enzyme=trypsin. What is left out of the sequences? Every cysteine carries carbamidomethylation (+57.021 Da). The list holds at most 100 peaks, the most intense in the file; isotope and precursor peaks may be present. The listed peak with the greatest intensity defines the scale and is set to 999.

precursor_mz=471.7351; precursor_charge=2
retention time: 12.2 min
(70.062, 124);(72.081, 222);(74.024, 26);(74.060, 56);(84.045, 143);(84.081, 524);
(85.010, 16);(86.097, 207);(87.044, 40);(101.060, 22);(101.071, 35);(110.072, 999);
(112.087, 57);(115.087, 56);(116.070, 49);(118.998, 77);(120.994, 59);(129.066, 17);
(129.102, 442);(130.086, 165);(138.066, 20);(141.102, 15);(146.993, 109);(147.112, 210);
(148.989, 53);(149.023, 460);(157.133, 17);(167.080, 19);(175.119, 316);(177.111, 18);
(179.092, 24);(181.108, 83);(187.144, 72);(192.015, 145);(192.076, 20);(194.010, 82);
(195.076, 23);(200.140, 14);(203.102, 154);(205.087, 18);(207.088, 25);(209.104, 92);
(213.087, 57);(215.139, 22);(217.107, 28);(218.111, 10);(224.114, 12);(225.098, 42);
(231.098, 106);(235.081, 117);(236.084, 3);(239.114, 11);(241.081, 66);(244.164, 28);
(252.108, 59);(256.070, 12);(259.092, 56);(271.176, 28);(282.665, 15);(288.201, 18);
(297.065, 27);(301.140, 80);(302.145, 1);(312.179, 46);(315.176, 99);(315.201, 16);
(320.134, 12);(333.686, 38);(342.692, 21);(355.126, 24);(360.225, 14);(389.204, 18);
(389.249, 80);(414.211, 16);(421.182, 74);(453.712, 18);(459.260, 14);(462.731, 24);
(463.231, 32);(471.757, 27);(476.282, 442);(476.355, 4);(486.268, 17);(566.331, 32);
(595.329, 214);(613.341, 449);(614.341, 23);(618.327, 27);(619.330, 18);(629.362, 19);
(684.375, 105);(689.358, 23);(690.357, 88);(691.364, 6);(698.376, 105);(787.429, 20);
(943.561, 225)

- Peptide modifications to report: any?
  None.

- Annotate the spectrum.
  175.12: y1
288.20: y2
389.25: y3
476.28: y4
613.34: y5
684.38: y6
342.69: y6++
259.09: b2
271.18: y2-NH3
595.33: y5-H2O
333.69: y6-H2O++
241.08: b2-H2O
231.10: a2
462.73: p-H2O++
74.06: immonium T
84.05: immonium E-H2O
86.10: immonium L/I
110.07: immonium H
112.09: immonium R-NH3
614.34: y5 M+1

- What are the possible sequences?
  EEAHSTLR (almost certain)